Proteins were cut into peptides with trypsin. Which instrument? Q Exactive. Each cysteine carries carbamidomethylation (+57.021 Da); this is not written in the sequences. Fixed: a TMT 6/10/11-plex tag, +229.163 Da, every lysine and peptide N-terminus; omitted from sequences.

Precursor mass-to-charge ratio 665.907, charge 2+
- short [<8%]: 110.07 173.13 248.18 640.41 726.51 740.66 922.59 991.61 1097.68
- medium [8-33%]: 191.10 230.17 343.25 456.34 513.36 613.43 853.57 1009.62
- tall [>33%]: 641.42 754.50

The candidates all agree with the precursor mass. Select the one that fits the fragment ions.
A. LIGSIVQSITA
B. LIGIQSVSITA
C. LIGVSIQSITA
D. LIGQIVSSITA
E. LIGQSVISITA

LIGQIVSSITA, choice D. Totals of matched b and y ions: 4 for A, 5 for B, 4 for C, 7 for D and 5 for E.

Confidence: confident
Fragment ions:
641.42 b(4)
754.50 b(5)
456.34 b(2)
343.25 b(1)
613.43 a(4)
1009.62 b(8)-H2O
853.57 b(6)
513.36 b(3)
191.10 y(2)
230.17 tag ion
726.51 a(5)
922.59 b(7)-H2O